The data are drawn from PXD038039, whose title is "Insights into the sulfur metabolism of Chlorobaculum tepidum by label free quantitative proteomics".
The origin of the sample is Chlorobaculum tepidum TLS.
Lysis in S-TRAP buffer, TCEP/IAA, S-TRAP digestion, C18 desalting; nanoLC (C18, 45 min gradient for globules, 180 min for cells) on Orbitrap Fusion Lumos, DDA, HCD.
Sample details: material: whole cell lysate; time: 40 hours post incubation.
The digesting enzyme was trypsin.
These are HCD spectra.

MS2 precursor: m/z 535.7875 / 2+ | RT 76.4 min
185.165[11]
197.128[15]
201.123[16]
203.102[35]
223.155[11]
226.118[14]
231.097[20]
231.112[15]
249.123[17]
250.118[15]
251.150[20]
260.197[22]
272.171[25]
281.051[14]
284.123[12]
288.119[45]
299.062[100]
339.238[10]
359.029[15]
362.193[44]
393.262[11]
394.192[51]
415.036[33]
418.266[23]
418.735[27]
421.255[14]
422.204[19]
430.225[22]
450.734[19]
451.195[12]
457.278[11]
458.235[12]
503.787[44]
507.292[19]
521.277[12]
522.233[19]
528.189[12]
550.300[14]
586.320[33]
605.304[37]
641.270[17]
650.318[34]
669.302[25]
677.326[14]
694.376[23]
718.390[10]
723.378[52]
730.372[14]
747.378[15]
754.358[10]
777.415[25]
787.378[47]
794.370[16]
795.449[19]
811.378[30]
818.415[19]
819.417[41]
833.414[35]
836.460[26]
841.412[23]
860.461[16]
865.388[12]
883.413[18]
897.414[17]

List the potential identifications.
GLLHEM(+15.99)NLK
Confidence: 99%

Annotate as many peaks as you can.
723.378 = y6-64; 394.192 = y6^2; 787.378 = y6; 362.193 = y6-64^2; 503.787 = p-64^2; 650.318 = y5; 586.320 = y5-64; 811.378 = b7; 418.735 = y7-64^2; 836.460 = y7-64; 260.197 = y2; 450.734 = y7^2; 860.461 = b8-64; 747.378 = b7-64; 550.300 = b5; 421.255 = b4; 521.277 = y4; 393.262 = a4; 457.278 = y4-64

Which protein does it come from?
Small ribosomal subunit protein bS16 (rpsP, Q8KD88), residues 77 to 85.